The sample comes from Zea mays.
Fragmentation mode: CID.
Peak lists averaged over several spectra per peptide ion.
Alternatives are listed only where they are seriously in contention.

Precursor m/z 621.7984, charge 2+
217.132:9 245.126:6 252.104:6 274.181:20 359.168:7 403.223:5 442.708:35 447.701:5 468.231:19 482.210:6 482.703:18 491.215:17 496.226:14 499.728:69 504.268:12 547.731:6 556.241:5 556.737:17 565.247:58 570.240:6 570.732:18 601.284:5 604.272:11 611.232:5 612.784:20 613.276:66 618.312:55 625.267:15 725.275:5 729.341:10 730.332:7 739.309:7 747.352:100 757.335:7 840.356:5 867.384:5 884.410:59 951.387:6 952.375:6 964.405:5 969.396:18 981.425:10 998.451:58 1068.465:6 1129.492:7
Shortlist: {"LMNHENTEVR": "very strong, 99%"}
Mods: none | Cleavages seen: 9 of 9 | Residues the ladder does not order: none
What each peak is:
217.132 9 a2
245.126 6 b2
252.104 6 int. NH
274.181 20 y2
359.168 7 b3
403.223 5 y3
442.708 35 y7^2
447.701 5 ?
468.231 19 a4
482.210 6 ?
482.703 18 ?
491.215 17 y8-17^2
496.226 14 b4
499.728 69 y8^2
504.268 12 y4
547.731 6 ?
556.241 5 y9-18^2
556.737 17 y9-17^2
565.247 58 y9^2
570.240 6 ?
570.732 18 ?
601.284 5 y5-17
604.272 11 ?
611.232 5 ?
612.784 20 precursor-18^2
613.276 66 precursor-17^2
618.312 55 y5
625.267 15 b5
725.275 5 ?
729.341 10 y6-18
730.332 7 y6-17
739.309 7 b6
747.352 100 y6
757.335 7 ?
840.356 5 b7
867.384 5 y7-17
884.410 59 y7
951.387 6 b8-18
952.375 6 b8-17
964.405 5 ?
969.396 18 b8
981.425 10 y8-17
998.451 58 y8
1068.465 6 b9
1129.492 7 y9